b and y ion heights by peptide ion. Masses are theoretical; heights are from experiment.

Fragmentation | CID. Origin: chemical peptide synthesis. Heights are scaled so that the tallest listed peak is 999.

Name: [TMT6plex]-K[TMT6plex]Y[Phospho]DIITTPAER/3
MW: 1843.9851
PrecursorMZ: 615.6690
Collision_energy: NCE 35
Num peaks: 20
175.119 10 y1
294.218 10 b1^2+
415.733 10 b2^2+
472.251 160 y4
473.246 999 b3^2+
529.788 110 b4^2+
573.299 70 y5
586.330 150 b5^2+
587.428 80 b1
629.789 20 y10^2+
636.854 20 b6^2+
674.347 140 y6
687.378 40 b7^2+
771.423 40 b9^2+
787.431 110 y7
830.458 20 b2
835.944 110 b10^2+
900.515 290 y8
945.485 10 b3
1171.653 10 b5

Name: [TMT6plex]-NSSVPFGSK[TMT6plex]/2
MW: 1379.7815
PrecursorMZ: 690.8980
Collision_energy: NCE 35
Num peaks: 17
344.213 70 b1
376.276 100 y1
431.245 80 b2
432.263 60 y6^2+
463.308 50 y2
518.277 320 b3
519.295 120 y8^2+
520.329 140 y3
617.346 579 b4
667.398 60 y4
764.450 999 y5
861.467 40 b6
863.519 90 y6
918.488 20 b7
950.551 90 y7
1005.520 20 b8
1037.583 70 y8

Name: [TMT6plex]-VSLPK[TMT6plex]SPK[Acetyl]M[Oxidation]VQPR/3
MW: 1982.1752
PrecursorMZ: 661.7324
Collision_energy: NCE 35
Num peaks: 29
272.172 150 y2
323.671 20 y5^2+
329.239 320 b1
400.230 80 y3
408.723 20 y6^2+
416.271 240 b2
457.250 80 y7^2+
492.336 480 b5^2+
499.299 110 y4
500.766 60 y8^2+
529.355 450 b3
535.852 999 b6^2+
584.379 50 b7^2+
626.407 180 b4
646.334 170 y5
669.431 320 b8^2+
679.395 50 y9^2+
727.921 739 y10^2+
742.949 110 b9^2+
784.463 170 y11^2+
792.483 260 b10^2+
816.440 40 y6
827.979 749 y12^2+
856.513 659 b11^2+
905.039 160 b12^2+
913.492 769 y7
983.665 40 b5
1000.524 70 y8
1070.697 30 b6

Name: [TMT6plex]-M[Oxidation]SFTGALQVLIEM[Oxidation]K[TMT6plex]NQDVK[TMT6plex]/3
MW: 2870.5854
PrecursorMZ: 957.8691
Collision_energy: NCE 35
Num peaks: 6
376.276 500 y1
475.344 999 y2
1081.555 250 b8
1199.132 999 b17^2+
1248.666 500 b18^2+
1293.707 500 b10

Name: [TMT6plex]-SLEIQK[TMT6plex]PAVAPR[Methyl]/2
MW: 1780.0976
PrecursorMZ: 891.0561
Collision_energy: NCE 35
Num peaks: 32
286.187 50 y2
317.202 90 b1
357.224 120 y3
430.286 150 b2
456.293 30 y4
491.324 20 y7^2+
527.330 30 y5
555.353 70 y8^2+
559.329 539 b3
579.368 180 b6^2+
611.895 380 y9^2+
624.383 719 y6
627.895 20 b7^2+
663.413 290 b8^2+
672.413 240 b4
676.417 60 y10^2+
712.948 320 b9^2+
732.959 90 y11^2+
748.466 999 b10^2+
796.992 180 b11^2+
800.472 300 b5
981.641 260 y7
1109.699 250 y8
1157.729 629 b6
1222.783 280 y9
1254.782 10 b7
1325.819 70 b8
1351.826 120 y10
1424.888 210 b9
1464.910 80 y11
1495.925 160 b10
1592.978 110 b11

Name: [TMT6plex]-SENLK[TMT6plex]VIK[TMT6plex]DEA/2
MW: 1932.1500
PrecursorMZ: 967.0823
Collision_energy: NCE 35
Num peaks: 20
446.245 30 b2
560.288 30 b3
630.900 20 y7^2+
673.372 30 b4
687.442 20 y8^2+
691.382 90 y4
744.464 80 y9^2+
800.524 190 b8^2+
804.466 90 y5
808.985 50 y10^2+
858.037 999 b9^2+
903.535 200 y6
922.558 290 b10^2+
1030.630 60 b5
1129.698 60 b6
1242.782 60 b7
1260.793 30 y7
1373.877 10 y8
1487.920 20 y9
1616.962 10 y10

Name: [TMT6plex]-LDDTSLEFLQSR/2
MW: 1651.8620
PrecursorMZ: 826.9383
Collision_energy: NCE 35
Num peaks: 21
262.151 10 y2
343.254 90 b1
390.210 30 y3
458.281 380 b2
503.294 40 y4
573.308 959 b3
650.362 380 y5
674.356 60 b4
761.388 120 b5
779.405 80 y6
874.472 110 b6
892.489 60 y7
979.521 100 y8
1003.515 470 b7
1080.568 999 y9
1150.583 180 b8
1195.595 380 y10
1263.667 140 b9
1310.622 210 y11
1391.726 60 b10
1478.758 60 b11